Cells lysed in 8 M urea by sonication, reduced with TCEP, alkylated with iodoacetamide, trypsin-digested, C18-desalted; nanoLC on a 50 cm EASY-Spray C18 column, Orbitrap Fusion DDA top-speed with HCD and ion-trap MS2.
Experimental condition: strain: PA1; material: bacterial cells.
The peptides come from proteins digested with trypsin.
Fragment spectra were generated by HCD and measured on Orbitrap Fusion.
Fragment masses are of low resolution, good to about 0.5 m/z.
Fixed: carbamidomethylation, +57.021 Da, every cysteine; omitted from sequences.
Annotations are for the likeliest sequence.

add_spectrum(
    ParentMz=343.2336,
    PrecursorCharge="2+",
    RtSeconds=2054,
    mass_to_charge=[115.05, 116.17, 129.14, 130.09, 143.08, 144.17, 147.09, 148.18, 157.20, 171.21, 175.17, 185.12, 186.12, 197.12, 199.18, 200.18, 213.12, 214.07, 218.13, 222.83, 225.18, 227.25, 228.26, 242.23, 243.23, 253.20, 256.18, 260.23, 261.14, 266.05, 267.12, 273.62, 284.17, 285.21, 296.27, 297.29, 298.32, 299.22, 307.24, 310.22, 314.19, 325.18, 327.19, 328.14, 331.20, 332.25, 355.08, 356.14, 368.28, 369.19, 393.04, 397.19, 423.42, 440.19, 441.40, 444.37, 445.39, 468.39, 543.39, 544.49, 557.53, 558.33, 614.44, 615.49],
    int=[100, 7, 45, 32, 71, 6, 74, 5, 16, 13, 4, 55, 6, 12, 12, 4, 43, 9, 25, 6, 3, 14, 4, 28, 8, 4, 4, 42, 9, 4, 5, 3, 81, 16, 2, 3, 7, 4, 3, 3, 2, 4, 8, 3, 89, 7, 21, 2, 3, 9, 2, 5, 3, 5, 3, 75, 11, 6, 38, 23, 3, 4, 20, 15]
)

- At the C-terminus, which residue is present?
  K, that is, lysine.

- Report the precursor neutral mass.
  Multiplying (m/z − 1.00728) by 2 gives a neutral mass of 684.453 Da.

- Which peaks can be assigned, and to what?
  147.09 is y1, 218.13 is y2, 331.20 is y3, 444.37 is y4, 614.44 is y6, 242.23 is b3, 468.39 is b5, 314.19 is y3-NH3, 129.14 is b2 or y1-H2O, 445.39 is y4 isotope

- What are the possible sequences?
  AGLILAK
Confidence in the match: confident
Next best: none close